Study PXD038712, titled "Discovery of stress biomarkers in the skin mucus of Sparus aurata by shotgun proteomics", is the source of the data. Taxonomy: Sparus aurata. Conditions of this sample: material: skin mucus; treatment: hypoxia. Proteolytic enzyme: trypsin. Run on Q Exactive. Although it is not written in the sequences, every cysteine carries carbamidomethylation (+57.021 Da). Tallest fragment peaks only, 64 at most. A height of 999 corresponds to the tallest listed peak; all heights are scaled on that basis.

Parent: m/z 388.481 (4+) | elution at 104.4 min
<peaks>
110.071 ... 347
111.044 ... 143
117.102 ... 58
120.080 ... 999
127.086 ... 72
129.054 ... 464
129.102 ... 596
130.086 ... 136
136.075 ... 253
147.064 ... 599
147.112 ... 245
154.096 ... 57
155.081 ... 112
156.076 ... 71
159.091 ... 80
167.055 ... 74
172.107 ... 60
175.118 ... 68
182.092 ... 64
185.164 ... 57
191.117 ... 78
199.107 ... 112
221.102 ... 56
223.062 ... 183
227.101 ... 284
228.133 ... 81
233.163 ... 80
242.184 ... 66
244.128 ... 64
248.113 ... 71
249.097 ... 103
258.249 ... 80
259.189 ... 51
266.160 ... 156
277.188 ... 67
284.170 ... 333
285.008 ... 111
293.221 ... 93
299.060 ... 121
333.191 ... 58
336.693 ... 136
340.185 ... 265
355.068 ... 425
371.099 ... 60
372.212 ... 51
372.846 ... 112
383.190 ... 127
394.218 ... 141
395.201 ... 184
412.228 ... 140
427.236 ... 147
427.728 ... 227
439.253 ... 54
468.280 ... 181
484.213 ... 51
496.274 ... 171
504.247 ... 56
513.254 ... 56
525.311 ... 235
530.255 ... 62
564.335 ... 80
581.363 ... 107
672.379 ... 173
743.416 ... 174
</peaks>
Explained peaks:
ion	m/z
y1 +K	147.112
y2 +H	284.170
y3 +Q	412.228
y4 +I	525.311
y5 +F	672.379
y5^2	336.693
y6 +A	743.416
y6^2	372.212
b2 +LK	242.184
b4 +PE	468.280
b5 +L	581.363
y1-H2O	129.102
y1-NH3	130.086
y2-H2O	266.160
y3-H2O	394.218
y3-NH3	395.201
y7-NH3^2	427.728
b5-NH3	564.335
internal PEL	340.185
internal PELV	439.253
Imm-H	110.071
Imm-F	120.080
Putative peptide: LKPELVQAFIQHK (very high, 99%)
Mods: none
Elemental formula: C73H119N19O18
Calculated mass: 1549.8980 Da
Matched intensity: 49%
Cleavages seen: 9 of 12
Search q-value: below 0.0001
Protein match: Clustered mitochondria protein homolog (si:ch211-166a6.5, A0A671VX12)
Position in protein: 626-638
Taxon: Sparus aurata
Measured neutral mass: 1549.895 Da
Order not fixed by the main ion series: L1-K2, P3-E4, V6-Q7